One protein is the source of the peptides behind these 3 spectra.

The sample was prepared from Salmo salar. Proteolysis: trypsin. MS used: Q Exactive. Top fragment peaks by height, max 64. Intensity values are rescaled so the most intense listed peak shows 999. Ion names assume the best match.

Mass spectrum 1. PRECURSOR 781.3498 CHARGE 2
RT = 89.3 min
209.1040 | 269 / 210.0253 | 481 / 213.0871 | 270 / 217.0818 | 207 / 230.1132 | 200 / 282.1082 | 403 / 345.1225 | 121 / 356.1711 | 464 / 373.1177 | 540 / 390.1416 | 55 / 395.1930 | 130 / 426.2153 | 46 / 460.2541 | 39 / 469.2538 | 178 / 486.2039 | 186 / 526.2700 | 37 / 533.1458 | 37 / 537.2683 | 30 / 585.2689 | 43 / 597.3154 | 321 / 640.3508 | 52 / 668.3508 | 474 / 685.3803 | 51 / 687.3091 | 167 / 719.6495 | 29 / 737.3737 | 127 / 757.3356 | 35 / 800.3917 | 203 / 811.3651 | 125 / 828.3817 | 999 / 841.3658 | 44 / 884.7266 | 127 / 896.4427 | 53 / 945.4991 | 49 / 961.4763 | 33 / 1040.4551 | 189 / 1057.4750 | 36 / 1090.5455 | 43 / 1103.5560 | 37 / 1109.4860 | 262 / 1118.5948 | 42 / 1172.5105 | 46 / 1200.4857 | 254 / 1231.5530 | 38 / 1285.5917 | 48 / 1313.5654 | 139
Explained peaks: 209.1040 b2, 213.0871 PD internal, 356.1711 b3, 373.1177 C[+57.0215]PD internal, 460.2541 FLQA internal, 469.2538 b4, 486.2039 PDC[+57.0215]L internal, 533.1458 C[+57.0215]PDC[+57.0215] internal, 585.2689 PDC[+57.0215]LV internal, 597.3154 b5, 640.3508 a6, 668.3508 b6, 811.3651 b7-NH3, 828.3817 b7, 1040.4551 b9, 1200.4857 b10, 1313.5654 b11
Proposed peptide: AHFLQAC[+57.0215]PDC[+57.0215]LVM (99%)

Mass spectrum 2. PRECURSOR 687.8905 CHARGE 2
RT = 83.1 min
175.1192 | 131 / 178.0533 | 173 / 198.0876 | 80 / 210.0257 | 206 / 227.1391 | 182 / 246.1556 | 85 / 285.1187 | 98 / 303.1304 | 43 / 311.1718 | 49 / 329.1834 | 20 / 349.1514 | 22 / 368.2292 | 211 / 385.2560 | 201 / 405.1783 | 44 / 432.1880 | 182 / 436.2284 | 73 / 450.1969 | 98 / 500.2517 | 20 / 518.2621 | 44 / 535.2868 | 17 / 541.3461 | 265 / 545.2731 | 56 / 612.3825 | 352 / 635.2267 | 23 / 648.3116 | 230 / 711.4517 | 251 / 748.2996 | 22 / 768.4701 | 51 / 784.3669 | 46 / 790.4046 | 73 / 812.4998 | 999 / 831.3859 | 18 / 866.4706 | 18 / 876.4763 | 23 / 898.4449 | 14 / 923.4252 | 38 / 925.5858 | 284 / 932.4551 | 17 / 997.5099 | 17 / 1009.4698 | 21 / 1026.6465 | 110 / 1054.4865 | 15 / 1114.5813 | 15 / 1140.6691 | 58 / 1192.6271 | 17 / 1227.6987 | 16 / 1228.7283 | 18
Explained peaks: 175.1192 y1, 285.1187 SNT-H2O internal, 303.1304 SNT internal, 311.1718 NTI-H2O internal, 329.1834 NTI internal, 349.1514 b3, 368.2292 y3-NH3, 385.2560 y3, 432.1880 b4-H2O, 450.1969 b4, 541.3461 y5, 545.2731 b5-H2O, 612.3825 y6, 711.4517 y7, 812.4998 y8, 925.5858 y9, 1140.6691 y11, 1227.6987 y12
Proposed peptide: FSNTITVAGVPIR (99%)

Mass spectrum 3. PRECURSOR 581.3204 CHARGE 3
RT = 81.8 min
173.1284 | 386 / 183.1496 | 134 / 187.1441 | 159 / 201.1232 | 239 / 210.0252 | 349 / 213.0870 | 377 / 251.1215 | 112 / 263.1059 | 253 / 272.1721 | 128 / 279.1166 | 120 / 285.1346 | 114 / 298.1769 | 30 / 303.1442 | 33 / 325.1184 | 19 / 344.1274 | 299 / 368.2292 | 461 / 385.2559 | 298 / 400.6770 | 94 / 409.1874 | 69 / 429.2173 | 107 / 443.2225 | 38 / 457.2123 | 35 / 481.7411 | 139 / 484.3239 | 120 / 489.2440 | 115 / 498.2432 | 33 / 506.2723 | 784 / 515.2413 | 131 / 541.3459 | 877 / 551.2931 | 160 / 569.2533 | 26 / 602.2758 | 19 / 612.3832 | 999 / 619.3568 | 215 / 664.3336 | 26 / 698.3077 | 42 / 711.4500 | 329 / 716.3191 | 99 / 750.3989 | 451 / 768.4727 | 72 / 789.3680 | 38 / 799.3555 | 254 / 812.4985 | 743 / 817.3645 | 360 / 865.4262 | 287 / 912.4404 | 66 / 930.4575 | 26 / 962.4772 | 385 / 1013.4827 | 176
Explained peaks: 173.1284 TV-CO internal, 201.1232 TV internal, 285.1346 HF internal, 368.2292 y3-NH3, 385.2559 y3, 400.6770 b7-NH3++, 409.1874 b7++, 457.2123 b8-NH3++, 484.3239 y4, 515.2413 b4, 541.3459 y5, 602.2758 b5, 612.3832 y6, 698.3077 b6-H2O, 711.4500 y7, 716.3191 b6, 789.3680 a7, 799.3555 b7-H2O, 812.4985 y8, 817.3645 b7, 912.4404 b8-H2O, 930.4575 b8, 1013.4827 b9-H2O
Proposed peptide: VMHFSNTITVAGVPIR (99%)

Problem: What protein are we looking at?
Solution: Saxitoxin and tetrodotoxin-binding protein 1 (LOC106611802, A0A1S3SU51).

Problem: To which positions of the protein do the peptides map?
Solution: AHFLQACPDCLVM (126-138), VMHFSNTITVAGVPIR (137-152), FSNTITVAGVPIR (140-152).

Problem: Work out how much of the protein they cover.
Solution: Out of 207 residues, 27; that is 13%.